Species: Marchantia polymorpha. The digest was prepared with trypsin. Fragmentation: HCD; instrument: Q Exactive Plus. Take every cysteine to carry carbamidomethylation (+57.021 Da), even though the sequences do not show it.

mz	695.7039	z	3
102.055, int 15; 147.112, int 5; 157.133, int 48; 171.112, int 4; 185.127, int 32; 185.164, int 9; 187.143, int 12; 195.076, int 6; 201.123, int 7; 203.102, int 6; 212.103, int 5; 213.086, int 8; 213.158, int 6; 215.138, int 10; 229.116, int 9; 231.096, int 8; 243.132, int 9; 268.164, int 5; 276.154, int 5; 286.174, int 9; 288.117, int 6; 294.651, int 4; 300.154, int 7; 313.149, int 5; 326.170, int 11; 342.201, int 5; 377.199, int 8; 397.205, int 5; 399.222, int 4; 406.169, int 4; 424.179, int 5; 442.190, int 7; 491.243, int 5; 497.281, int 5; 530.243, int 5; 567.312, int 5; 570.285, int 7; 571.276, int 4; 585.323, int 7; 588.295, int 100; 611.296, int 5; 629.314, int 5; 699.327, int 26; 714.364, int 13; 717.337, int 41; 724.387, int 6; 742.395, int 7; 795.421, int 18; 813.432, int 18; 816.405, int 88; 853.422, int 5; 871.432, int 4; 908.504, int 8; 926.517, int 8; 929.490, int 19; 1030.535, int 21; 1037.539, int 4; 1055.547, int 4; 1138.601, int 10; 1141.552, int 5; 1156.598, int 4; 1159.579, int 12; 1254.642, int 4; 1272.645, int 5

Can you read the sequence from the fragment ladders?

For precursor m/z 695.7039 and charge 3+: neutral mass 2084.090 Da.

Take water plus a proton (19.018) as the start and read the y series from the C-terminus:
y1 147.112: +128.094 = K
y2 276.154: +129.042 = E
y3 377.199: +101.045 = T
y4 491.243: +114.044 = N
y5 588.295: +97.052 = P
y6 717.337: +129.042 = E
y7 816.405: +99.068 = V
y8 929.490: +113.085 = L/I
y9 1030.535: +101.045 = T
y10 1159.579: +129.044 = E
Step from the last y ion to MH+: 925.52 = an unassigned stretch

Reading the b ions from the N-terminus, with a proton (1.007) as the start:
b2 185.127: +184.120 = a gap (could be A + L/I, in either order)
b3 286.174: +101.047 = T
b ion 585.323: +299.149 = a gap (could be L/I + W, in either order)
b ion 714.364: +129.041 = E
b ion 813.432: +99.068 = V
b ion 926.517: +113.085 = L/I
b ion 1055.547: +129.030 = E
b ion 1156.598: +101.051 = T

That gives [184.120]T[299.149]EVLETLVEPNTEK; these steps do not settle the rest. L = Leu or Ile.

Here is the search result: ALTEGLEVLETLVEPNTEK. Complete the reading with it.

184.120: AL, 184.121 by calculation
299.149: EGL, 299.148 by calculation
Its calculated mass is 2084.089 Da, and the precursor gives 2084.090.

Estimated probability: 99%
Matched peaks: {"imm. E": 102.055, "y1": 147.112, "a2": 157.133, "internal GL": 171.112, "b2": 185.127, "internal VL-CO": 185.164, "internal LT-CO": 187.143, "internal EV-CO": 201.123, "internal TE-CO": 203.102, "internal PN": 212.103, "internal TE-H2O": 213.086, "internal VL": 213.158, "internal LT": 215.138, "internal EV": 229.116, "internal TE": 231.096, "internal LE": 243.132, "b3-H2O": 268.164, "y2": 276.154, "b3": 286.174, "internal TEG": 288.117, "y5(2+)": 294.651, "internal EGL": 300.154, "internal PNT": 313.149, "internal VEP": 326.170, "internal LEV": 342.201, "y3": 377.199, "b4-H2O": 397.205, "internal GLEV": 399.222, "internal EPNT": 442.190, "y4": 491.243, "b6-H2O": 567.312, "y5-H2O": 570.285, "b6": 585.323, "y5": 588.295, "y6-H2O": 699.327, "b7": 714.364, "y6": 717.337, "b8-H2O": 795.421, "b8": 813.432, "y7": 816.405, "b9-H2O": 908.504, "b9": 926.517, "y8": 929.490, "y9": 1030.535, "b10-H2O": 1037.539, "b10": 1055.547, "b11-H2O": 1138.601, "b11": 1156.598, "y10": 1159.579, "y11-H2O": 1254.642}